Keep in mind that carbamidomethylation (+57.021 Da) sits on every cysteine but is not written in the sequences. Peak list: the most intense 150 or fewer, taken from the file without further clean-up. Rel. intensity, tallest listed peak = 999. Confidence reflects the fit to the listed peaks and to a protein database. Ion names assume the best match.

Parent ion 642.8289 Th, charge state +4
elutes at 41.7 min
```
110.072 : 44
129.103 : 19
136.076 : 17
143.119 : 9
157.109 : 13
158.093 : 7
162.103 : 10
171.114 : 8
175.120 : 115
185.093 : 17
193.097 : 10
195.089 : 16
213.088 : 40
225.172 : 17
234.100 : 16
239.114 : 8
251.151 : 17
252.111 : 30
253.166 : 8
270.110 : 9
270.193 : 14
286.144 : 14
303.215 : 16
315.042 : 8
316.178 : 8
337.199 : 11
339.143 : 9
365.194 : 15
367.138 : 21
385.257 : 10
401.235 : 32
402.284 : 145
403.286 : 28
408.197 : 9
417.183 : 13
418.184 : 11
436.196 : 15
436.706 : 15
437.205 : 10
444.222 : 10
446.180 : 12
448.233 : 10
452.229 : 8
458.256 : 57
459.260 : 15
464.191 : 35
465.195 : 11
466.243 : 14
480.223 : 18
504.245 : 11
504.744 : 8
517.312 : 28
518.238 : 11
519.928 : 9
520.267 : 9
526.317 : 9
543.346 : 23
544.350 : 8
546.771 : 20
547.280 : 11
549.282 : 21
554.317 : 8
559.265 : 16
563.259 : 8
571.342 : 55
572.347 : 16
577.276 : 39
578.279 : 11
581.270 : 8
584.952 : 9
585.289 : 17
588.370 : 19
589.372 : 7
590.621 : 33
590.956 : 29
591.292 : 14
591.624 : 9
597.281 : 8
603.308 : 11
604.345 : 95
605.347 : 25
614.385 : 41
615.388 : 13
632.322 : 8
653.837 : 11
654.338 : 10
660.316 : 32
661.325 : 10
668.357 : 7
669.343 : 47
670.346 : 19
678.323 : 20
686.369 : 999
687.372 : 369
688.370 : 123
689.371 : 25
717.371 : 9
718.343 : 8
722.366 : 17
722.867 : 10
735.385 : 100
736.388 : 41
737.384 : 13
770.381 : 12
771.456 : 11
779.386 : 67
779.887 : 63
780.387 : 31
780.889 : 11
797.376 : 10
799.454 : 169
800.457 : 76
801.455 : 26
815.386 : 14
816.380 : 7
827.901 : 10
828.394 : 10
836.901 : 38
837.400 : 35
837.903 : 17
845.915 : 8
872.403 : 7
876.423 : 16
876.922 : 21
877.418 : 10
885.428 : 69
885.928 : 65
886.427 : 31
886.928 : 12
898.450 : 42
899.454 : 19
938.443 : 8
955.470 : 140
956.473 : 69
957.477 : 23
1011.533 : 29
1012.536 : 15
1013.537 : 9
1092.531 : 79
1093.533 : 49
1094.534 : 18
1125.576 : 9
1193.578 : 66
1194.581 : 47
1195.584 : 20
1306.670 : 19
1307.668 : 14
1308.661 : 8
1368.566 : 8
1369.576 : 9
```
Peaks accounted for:
imm(H): 110.072
imm(Y): 136.076
internal-GL-CO: 143.119
y1-H2O: 157.109
y1-NH3: 158.093
internal-GL: 171.114
y1: 175.120
internal-PD-CO: 185.093
internal-GH: 195.089
internal-PD: 213.088
internal-TH: 239.114
internal-HL: 251.151
internal-GGH: 252.111
b2-NH3: 253.166
internal-PDG: 270.110
b2: 270.193
internal-GLD: 286.144
y2: 303.215
internal-GGHL: 365.194
internal-DGGH: 367.138
y3-NH3: 385.257
b3: 401.235
y3: 402.284
y3 isotope: 403.286
internal-MGLD: 417.183
b4: 458.256
b4 isotope: 459.260
internal-PDGGH: 464.191
internal-PDGGH isotope: 465.195
y4: 517.312
y14+++: 519.928
y14+++ isotope: 520.267
a5: 543.346
a5 isotope: 544.350
y9++: 546.771
b5-NH3: 554.317
b5: 571.342
b5 isotope: 572.347
internal-PDGGHL: 577.276
internal-PDGGHL isotope: 578.279
y16+++: 590.621
y16+++ isotope: 590.956
y16+++ 2nd isotope: 591.292
y16+++ 3rd isotope: 591.624
y5: 604.345
y5 isotope: 605.347
y11++: 653.837
y11++ isotope: 654.338
b6-H2O: 668.357
b6-NH3: 669.343
b6-NH3 isotope: 670.346
b6: 686.369
b6 isotope: 687.372
b6 2nd isotope: 688.370
b6 3rd isotope: 689.371
y6-H2O: 717.371
y12++: 722.366
y12++ isotope: 722.867
y6: 735.385
y6 isotope: 736.388
y14-H2O++: 770.381
a7: 771.456
y14++: 779.386
y14++ isotope: 779.887
y14++ 2nd isotope: 780.387
y14++ 3rd isotope: 780.889
b7: 799.454
b7 isotope: 800.457
b7 2nd isotope: 801.455
y15-H2O++: 827.901
y15++: 836.901
y15++ isotope: 837.400
y15++ 2nd isotope: 837.903
y16-H2O++: 876.423
y16-NH3++: 876.922
y16-NH3++ isotope: 877.418
y16++: 885.428
y16++ isotope: 885.928
y16++ 2nd isotope: 886.427
y16++ 3rd isotope: 886.928
y7: 898.450
y7 isotope: 899.454
y8-NH3: 938.443
y8: 955.470
y8 isotope: 956.473
y8 2nd isotope: 957.477
b9: 1011.533
b9 isotope: 1012.536
b9 2nd isotope: 1013.537
y9: 1092.531
y9 isotope: 1093.533
y9 2nd isotope: 1094.534
b11: 1125.576
y10: 1193.578
y10 isotope: 1194.581
y10 2nd isotope: 1195.584
y11: 1306.670
y11 isotope: 1307.668
y11 2nd isotope: 1308.661
Leading candidate: RIMGLDLPDGGHLTHGYMSDVKR (99%)
Monoisotopic mass: 2567.2737 Da | Matched intensity: 88% | Bonds covered: 20 of 22 | Taxon: Homo sapiens | Neutral mass: 2567.286 Da | Stretches of unproven order: R1-I2

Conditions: Taxon: Homo sapiens. The fragmentation method was HCD.